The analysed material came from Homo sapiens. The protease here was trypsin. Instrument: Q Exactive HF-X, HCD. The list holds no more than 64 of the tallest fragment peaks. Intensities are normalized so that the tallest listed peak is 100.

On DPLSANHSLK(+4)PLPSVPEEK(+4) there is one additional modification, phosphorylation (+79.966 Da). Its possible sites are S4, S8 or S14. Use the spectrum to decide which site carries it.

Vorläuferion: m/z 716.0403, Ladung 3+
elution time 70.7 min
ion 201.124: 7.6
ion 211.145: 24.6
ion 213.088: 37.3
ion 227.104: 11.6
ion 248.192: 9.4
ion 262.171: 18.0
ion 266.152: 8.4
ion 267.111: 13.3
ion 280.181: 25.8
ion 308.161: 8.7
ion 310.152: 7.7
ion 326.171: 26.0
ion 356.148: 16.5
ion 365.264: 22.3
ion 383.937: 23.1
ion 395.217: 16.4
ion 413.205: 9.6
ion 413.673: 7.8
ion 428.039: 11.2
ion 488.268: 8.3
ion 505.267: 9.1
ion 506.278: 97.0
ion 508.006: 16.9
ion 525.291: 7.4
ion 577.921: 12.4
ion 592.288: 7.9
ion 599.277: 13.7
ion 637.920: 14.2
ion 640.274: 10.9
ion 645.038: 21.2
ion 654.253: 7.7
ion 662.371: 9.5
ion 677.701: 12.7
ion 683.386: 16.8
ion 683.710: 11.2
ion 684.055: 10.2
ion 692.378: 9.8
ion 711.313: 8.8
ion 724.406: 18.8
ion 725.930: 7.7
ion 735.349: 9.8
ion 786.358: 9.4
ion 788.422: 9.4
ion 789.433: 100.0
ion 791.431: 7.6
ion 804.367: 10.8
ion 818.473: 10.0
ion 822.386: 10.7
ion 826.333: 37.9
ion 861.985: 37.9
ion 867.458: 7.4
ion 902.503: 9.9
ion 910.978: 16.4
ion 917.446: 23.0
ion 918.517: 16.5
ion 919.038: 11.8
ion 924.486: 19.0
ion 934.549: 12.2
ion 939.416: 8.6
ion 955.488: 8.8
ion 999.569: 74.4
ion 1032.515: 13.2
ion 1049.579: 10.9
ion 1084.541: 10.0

S8 is the modified position, so the peptide reads DPLSANHS(ph)LK(+4)PLPSVPEEK(+4). Judged by b4 at 413.205, b7 at 735.349 and y15++ at 867.458, the fit is to S8 and not to S4. Fits S8, not S14: y7++ at 395.217, y7 at 789.433 and y9 at 999.569.

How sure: 99%
Identified fragments: 789.433 is y7; 506.278 is y4; 999.569 is y9; 861.985 is y16-H3PO4++; 213.088 is b2; 326.171 is b3; 280.181 is y2; 211.145 is int. PL; 917.446 is b9-H3PO4; 262.171 is y2-H2O; 683.386 is parent-H3PO4+++; 356.148 is int. PEE; 395.217 is y7++; 910.978 is y16++; 677.701 is y18+++; 227.104 is int. PE; 1049.579 is b10-H3PO4; 804.367 is b8-H3PO4; 818.473 is y15-H3PO4++; 735.349 is b7; 692.378 is y6; 413.205 is b4; 308.161 is b3-H2O; 488.268 is y4-H2O; 725.930 is y13-H3PO4++; 201.124 is int. LS; 867.458 is y15++; 525.291 is b10-H3PO4++